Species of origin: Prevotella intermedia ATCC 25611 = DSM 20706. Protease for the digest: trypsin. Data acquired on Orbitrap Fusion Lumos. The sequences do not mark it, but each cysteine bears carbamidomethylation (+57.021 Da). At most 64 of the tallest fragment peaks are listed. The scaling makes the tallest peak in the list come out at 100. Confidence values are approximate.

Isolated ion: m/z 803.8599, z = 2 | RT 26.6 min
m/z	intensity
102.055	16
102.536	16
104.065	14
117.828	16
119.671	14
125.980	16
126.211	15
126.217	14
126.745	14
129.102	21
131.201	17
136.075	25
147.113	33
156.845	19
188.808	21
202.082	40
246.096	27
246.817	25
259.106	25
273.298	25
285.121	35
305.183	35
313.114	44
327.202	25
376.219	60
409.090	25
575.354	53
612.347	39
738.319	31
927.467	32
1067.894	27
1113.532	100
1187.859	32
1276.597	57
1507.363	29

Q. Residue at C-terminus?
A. That is lysine (K).

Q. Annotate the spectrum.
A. 147.113 y1+; 305.183 y3+; 376.219 y4+; 612.347 y6+; 927.467 y8+; 1113.532 y10+; 1276.597 y11+; 202.082 b3+; 129.102 y1-H2O+; 738.319 y13-NH3++; 313.114 b4-H2O+; 102.055 imm. E; 136.075 imm. Y

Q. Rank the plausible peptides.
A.
  GGSEYGEEWHVAGTK (99%)